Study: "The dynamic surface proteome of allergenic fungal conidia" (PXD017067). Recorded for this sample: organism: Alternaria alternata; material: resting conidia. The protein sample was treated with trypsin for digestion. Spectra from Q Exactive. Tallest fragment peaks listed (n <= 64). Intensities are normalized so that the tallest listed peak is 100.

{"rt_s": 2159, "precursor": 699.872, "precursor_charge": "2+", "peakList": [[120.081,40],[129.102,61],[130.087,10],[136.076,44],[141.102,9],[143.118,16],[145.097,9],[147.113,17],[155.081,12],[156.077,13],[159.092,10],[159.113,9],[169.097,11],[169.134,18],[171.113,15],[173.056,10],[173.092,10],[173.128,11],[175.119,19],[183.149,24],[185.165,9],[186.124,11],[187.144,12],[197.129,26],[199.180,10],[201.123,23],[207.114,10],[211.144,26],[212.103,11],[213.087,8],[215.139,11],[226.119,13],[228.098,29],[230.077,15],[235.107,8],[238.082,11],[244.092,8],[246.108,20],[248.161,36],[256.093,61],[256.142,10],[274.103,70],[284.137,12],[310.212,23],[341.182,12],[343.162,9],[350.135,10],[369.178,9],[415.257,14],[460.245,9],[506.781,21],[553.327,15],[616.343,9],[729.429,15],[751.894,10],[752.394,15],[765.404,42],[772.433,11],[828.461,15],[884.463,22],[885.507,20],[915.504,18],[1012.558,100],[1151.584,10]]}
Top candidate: DGTLPWLRPDTK
Probability: 0.99
Molecular formula: C63H99N17O19 | Bond coverage: 9 of 11 | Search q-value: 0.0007 | Order not fixed by the main ion series: D1-G2, P9-D10
Ion assignments: 129.102 y1-H2O+ | 130.087 y1-NH3+ | 147.113 y1+ | 159.092 imm W | 173.056 b2+ | 246.108 a3+ | 248.161 y2+ | 256.093 b3-H2O+ | 274.103 b3+ | 369.178 b4-H2O+ | 460.245 y4+ | 506.781 y8++ | 553.327 int. PWLR | 616.343 y5+ | 729.429 y6+ | 765.404 int. PWLRPD | 915.504 y7+ | 1012.558 y8+ | 1151.584 b10+